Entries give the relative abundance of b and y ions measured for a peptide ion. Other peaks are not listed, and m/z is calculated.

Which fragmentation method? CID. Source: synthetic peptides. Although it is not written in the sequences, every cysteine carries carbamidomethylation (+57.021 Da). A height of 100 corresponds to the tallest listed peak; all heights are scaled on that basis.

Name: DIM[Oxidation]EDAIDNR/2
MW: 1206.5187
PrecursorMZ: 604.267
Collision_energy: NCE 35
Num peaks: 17
229.118 4 b2
289.162 20 y2
376.154 15 b3
404.189 58 y3
490.211 100 y8++
505.196 12 b4
517.273 24 y4
546.753 9 y9++
588.310 19 y5
620.223 10 b5
691.260 26 b6
703.337 28 y6
804.344 40 b7
832.380 38 y7
919.371 8 b8
979.415 29 y8
1033.414 4 b9

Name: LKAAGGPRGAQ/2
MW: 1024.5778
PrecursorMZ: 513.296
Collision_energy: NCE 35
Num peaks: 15
242.186 17 b2
313.223 7 b3
357.188 1 y8++
384.261 5 b4
440.262 6 b10++
441.282 6 b5
456.754 22 y10++
498.303 9 b6
528.289 6 y5
585.310 11 y6
642.332 29 y7
713.369 29 y8
751.457 1 b8
784.406 100 y9
879.516 6 b10

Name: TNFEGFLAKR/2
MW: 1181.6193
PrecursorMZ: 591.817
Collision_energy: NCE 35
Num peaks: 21
175.119 8 y1
216.098 31 b2
303.214 8 y2
317.705 6 y5++
346.216 11 y6++
363.166 18 b3
374.251 21 y3
410.737 4 y7++
484.272 89 y8++
487.335 27 y4
492.209 9 b4
541.293 26 y9++
549.230 5 b5
634.404 16 y5
691.425 100 y6
696.299 2 b6
809.383 2 b7
820.468 58 y7
880.420 2 b8
967.536 48 y8
1008.515 2 b9

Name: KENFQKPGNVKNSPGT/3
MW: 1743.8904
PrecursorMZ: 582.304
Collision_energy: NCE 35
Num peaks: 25
258.145 2 b2
351.693 1 y7++
372.188 2 b3
436.735 1 b7++
475.215 4 y5
485.751 9 y10++
519.256 5 b4
522.267 1 b9++
549.799 27 y11++
571.801 12 b10++
603.310 21 y6
613.828 7 y12++
647.315 12 b5
687.362 11 y13++
702.378 2 y7
736.386 5 b13++
744.384 47 y14++
775.410 4 b6
808.905 100 y15++
813.423 3 b15++
816.421 2 y8
873.442 2 y9
929.484 3 b8
970.495 9 y10
1098.590 15 y11

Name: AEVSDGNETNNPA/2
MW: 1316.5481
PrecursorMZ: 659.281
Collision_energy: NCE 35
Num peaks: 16
187.108 7 y2
300.155 73 b3
301.151 20 y3
387.187 13 b4
415.194 40 y4
516.241 47 y5
559.236 27 b6
645.284 40 y6
673.279 7 b7
802.321 60 b8
816.348 33 y8
903.369 13 b9
931.375 27 y9
1017.412 40 b10
1018.407 87 y10
1131.455 100 b11

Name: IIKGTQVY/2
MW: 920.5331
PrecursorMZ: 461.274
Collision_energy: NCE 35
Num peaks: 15
182.081 60 y1
227.175 24 b2
281.150 16 y2
321.203 4 b6++
348.190 6 y6++
355.270 4 b3
370.737 33 b7++
409.208 4 y3
412.292 4 b4
513.340 5 b5
567.277 6 y5
641.398 32 b6
695.372 86 y6
740.466 100 b7
808.456 6 y7

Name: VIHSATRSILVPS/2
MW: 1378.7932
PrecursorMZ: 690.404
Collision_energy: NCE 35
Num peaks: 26
203.103 14 y2
302.171 5 y3
350.219 4 b3
386.240 2 y7++
415.255 5 y4
426.738 9 b8++
437.251 4 b4
472.282 30 y9++
483.280 11 b9++
508.288 4 b5
515.798 4 y10++
528.339 4 y5
539.822 39 b10++
584.328 37 y11++
589.356 100 b11++
609.336 21 b6
615.371 7 y6
637.883 54 b12++
640.870 5 y12++
771.472 4 y7
872.520 4 y8
943.557 5 y9
965.553 7 b9
1030.589 5 y10
1078.637 11 b10
1177.705 74 b11

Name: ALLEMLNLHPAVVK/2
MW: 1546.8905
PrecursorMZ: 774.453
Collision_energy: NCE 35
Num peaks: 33
246.181 5 y2
298.213 2 b3
345.250 6 y3
382.245 2 y7++
416.287 9 y4
427.255 2 b4
439.266 2 y8++
495.808 4 y9++
513.340 98 y5
518.286 5 b9++
558.296 4 b5
561.329 2 y10++
566.813 4 b10++
602.331 4 b11++
625.850 17 y11++
650.398 100 y6
651.866 27 b12++
671.380 4 b6
682.392 13 y12++
701.400 9 b13++
738.934 13 y13++
763.482 74 y7
785.423 27 b7
877.525 14 y8
898.507 50 b8
990.609 8 y9
1035.566 99 b9
1121.650 2 y10
1132.618 4 b10
1203.655 8 b11
1250.693 8 y11
1302.724 29 b12
1401.792 23 b13

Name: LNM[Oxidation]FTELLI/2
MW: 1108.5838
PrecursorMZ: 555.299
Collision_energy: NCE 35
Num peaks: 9
245.186 29 y2
358.270 20 y3
487.313 23 y4
522.238 11 b4
623.286 11 b5
735.429 11 y6
752.328 31 b6
865.412 100 b7
978.496 51 b8